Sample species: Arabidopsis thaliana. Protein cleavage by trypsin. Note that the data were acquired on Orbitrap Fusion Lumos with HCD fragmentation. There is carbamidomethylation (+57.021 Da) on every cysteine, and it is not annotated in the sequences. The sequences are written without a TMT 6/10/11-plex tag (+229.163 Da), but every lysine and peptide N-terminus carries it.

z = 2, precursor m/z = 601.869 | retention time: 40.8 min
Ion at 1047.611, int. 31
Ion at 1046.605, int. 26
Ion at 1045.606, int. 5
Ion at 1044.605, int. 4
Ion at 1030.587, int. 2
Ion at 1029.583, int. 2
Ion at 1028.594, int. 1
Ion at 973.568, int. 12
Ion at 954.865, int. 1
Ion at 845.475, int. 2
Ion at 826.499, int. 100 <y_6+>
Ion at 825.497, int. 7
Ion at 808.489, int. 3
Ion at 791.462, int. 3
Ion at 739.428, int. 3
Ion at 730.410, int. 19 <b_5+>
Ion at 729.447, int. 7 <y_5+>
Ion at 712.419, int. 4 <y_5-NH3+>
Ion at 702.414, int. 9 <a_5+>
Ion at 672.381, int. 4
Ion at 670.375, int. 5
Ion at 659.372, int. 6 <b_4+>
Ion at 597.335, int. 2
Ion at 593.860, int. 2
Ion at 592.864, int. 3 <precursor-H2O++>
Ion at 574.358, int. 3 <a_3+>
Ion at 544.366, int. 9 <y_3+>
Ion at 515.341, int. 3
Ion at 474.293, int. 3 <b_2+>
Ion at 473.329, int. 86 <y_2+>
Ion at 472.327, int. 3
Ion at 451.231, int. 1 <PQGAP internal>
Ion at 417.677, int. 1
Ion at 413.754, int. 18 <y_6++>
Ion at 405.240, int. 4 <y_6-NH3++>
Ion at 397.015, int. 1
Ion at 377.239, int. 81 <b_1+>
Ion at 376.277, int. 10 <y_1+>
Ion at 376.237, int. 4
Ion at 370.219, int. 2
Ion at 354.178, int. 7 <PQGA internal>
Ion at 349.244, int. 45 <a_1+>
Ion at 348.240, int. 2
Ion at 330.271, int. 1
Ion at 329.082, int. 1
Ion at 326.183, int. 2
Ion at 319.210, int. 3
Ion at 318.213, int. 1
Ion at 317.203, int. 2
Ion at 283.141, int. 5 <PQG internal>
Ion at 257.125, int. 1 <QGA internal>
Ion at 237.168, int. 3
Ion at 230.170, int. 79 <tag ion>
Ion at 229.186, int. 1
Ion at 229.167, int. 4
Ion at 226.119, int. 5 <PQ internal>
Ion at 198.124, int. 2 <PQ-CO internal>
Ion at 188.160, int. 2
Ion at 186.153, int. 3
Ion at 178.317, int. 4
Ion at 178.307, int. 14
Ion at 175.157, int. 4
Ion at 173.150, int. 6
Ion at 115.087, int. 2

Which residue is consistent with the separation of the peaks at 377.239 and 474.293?
The match is proline (P): gap 97.054, residue mass 97.053.

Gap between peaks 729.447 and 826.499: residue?
Gap of 97.052 observed, consistent with residue mass 97.053 for proline (P).

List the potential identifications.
{"FPQGAPK": "98%"}

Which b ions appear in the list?
b1, b2, b4 and b5.

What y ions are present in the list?
y1, y2, y3, y5 and y6.

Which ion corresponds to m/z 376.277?
m/z 376.277 is labelled y_1+, which refers to the last residue (K), charge 1+.